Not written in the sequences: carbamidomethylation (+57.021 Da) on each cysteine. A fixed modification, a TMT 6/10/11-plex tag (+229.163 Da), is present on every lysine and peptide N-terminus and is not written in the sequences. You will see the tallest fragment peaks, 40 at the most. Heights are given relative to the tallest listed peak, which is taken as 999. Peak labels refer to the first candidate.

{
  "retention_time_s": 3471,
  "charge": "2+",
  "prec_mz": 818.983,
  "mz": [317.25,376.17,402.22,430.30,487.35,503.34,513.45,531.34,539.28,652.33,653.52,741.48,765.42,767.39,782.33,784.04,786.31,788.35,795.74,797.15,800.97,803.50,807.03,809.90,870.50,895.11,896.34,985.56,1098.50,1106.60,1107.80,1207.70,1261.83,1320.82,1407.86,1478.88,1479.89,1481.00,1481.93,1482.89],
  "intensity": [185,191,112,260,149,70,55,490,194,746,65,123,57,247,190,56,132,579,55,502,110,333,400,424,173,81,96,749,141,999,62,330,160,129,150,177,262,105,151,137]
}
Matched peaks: 376.17 is y1 +K, 539.28 is y2 +Y, 652.33 is y3 +L, 767.39 is y4 +D, 896.34 is y5 +E, 1106.60 is y7 +PL, 1207.70 is y8 +T, 1320.82 is y9 +I, 317.25 is b1 +S, 430.30 is b2 +I, 531.34 is b3 +T, 741.48 is b5 +PL, 870.50 is b6 +E, 985.56 is b7 +D, 1098.50 is b8 +L, 513.45 is b3-H2O, 402.22 is a2, 503.34 is a3, 809.90 is precursor-H2O 2+, 653.52 is y3 iso1, 1107.80 is y7 iso1
Peptide: SITPLEDLYK - very high
Monoisotopic mass: 1635.9489 Da
Cleavages seen: 8 of 9
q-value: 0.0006
Termini: one end was not made by the enzyme
Stretches of unproven order: P4-L5

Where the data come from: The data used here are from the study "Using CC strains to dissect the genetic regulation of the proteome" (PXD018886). The sample was prepared from Mus musculus. Recorded for this sample: material: liver; strain: Collaborative Cross inbred strains (mixed); mixed: 10 Collaborative Cross mice of both sexes plus pooled reference channel. Digestion protease: trypsin. Instrument used: Orbitrap Fusion Lumos. Fragmentation used: CID. Fragment masses are of low resolution, good to about 0.5 m/z.